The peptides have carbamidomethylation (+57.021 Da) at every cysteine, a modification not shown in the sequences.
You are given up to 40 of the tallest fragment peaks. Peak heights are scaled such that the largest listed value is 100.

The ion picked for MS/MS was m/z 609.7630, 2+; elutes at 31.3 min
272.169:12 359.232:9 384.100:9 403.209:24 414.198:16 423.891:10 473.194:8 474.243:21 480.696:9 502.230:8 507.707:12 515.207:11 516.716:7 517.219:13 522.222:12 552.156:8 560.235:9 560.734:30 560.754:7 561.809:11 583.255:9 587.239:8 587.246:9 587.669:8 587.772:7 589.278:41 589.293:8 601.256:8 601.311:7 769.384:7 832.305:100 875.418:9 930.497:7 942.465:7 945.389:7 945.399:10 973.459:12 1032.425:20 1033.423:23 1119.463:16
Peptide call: VSSLY[+79.9663]DAMPR [confident]
Modified residues: phosphorylation on Y5 | Elemental formula: C49H80N13O19PS | Calculated monoisotopic mass: 1217.5152 Da | Precursor mass error: -3.1 ppm | Share of listed intensity explained: 54% | Bond coverage: 8 of 9 | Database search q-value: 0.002 | Cleavage: one end was not made by the enzyme | Residues whose order the peaks leave open: P9-R10
Assigned peaks: 272.169 [y2+], 403.209 [y3+], 474.243 [y4+], 589.278 [y5+], 832.305 [y6+], 945.389 [y7+], 473.194 [y7++], 1032.425 [y8+], 516.716 [y8++], 1119.463 [y9+], 560.235 [y9++], 507.707 [y8-H2O++], 601.256 [precursor-NH3++], 1033.423 [y8+ isotope]

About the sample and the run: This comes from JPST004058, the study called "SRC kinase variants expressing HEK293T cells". This one is from Homo sapiens. The protease here was trypsin.